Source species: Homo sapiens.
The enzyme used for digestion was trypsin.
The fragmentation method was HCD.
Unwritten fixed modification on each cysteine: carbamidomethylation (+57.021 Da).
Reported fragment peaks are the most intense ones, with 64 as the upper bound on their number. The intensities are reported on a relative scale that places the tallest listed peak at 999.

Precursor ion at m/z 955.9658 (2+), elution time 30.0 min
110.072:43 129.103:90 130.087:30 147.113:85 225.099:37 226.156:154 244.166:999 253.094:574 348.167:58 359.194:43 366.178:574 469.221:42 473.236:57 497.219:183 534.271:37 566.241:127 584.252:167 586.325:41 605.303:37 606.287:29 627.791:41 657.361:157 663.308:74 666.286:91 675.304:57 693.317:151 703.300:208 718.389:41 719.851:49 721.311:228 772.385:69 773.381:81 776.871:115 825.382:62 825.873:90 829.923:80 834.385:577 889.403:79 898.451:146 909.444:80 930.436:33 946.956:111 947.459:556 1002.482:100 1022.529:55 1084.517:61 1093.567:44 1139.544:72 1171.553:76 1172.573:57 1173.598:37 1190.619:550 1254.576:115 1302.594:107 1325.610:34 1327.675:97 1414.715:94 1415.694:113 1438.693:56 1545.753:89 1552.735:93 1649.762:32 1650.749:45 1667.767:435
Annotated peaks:
mz,ion
147.113,y1 +K
244.166,y2 +P
359.194,y3 +D
473.236,y4 +N
586.325,y5 +L
657.361,y6 +A
772.385,y7 +D
909.444,y8 +H
1022.529,y9 +L
1093.567,y10 +A
1190.619,y11 +P
1327.675,y12 +H
1414.715,y13 +S
1545.753,y14 +M
773.381,y14++
829.923,y15++ +I
898.451,y16++ +H
253.094,b2 +DH
366.178,b3 +I
497.219,b4 +M
584.252,b5 +S
721.311,b6 +H
889.403,b8 +PA
1002.482,b9 +L
1139.544,b10 +H
1254.576,b11 +D
627.791,b11++
1325.610,b12 +A
663.308,b12++
1438.693,b13 +L
719.851,b13++
1552.735,b14 +N
776.871,b14++
1667.767,b15 +D
834.385,b15++
129.103,y1-H2O
130.087,y1-NH3
226.156,y2-H2O
1173.598,y11-NH3
348.167,b3-H2O
566.241,b5-H2O
703.300,b6-H2O
1649.762,b15-H2O
1650.749,b15-NH3
825.382,b15-H2O++
825.873,b15-NH3++
225.099,a2
469.221,a4
693.317,a6
946.956,precursor-H2O++
947.459,precursor-NH3++
534.271,internal PALHD
605.303,internal PALHDA
110.072,imm. H
Sequences that fit:
#1 DHIMSHPALHDALNDPK: near certain
Chemical formula: C82H127N25O26S; Calculated monoisotopic mass: 1909.9105 Da; Precursor error: +3.4 ppm; Intensity explained: 93%; Cleavages seen: 16 of 16; Protein match: tRNA:m(4)X modification enzyme TRM13 homolog (TRMT13, Q9NUP7); Residues: 139-155; Organism: Homo sapiens